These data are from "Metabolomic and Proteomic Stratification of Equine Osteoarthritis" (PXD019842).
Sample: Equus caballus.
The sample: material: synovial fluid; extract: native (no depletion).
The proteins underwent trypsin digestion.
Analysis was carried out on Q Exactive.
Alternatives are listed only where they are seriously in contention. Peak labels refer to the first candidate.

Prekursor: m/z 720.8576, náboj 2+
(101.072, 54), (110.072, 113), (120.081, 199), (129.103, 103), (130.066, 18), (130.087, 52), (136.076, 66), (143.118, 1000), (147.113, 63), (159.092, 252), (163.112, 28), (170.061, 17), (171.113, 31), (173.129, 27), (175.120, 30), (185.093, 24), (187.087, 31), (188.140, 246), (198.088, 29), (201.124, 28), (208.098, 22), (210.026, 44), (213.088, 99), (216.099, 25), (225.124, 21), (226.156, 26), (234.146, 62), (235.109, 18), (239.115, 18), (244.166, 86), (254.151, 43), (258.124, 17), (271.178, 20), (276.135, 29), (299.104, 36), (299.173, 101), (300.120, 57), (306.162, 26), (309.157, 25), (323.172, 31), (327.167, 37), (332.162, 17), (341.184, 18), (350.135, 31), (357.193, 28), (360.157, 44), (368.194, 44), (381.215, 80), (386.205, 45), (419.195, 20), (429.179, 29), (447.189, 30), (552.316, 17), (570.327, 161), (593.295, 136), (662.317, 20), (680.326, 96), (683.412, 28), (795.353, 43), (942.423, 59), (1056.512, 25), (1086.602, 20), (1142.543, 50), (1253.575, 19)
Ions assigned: 101.072 imm Q | 120.081 imm F | 129.103 y1-H2O | 130.087 y1-NH3 | 143.118 a1 | 147.113 y1 | 171.113 b1 | 173.129 internal-SL-CO | 185.093 internal-SP | 198.088 internal-QS-H2O | 201.124 internal-SL | 213.088 internal-PD | 216.099 internal-QS | 234.146 y2 | 235.109 internal-FS | 271.178 a2 | 299.173 b2 | 300.120 internal-DSP | 350.135 internal-FDS | 360.157 internal-PDF | 368.194 b3-H2O | 381.215 y3 | 386.205 b3 | 447.189 internal-FDSP | 593.295 y5 | 662.317 y6-H2O | 680.326 y6 | 795.353 y7 | 942.423 y8 | 1142.543 y10 | 1253.575 y11-NH3
Rank 1: [+57.0215]-LQSLFDSPDFSK
Chance of being right: 0.90
Precursor mass error: +5.1 ppm | Backbone bonds with an ion: 10 of 11 | Order taken from the database: P8-D9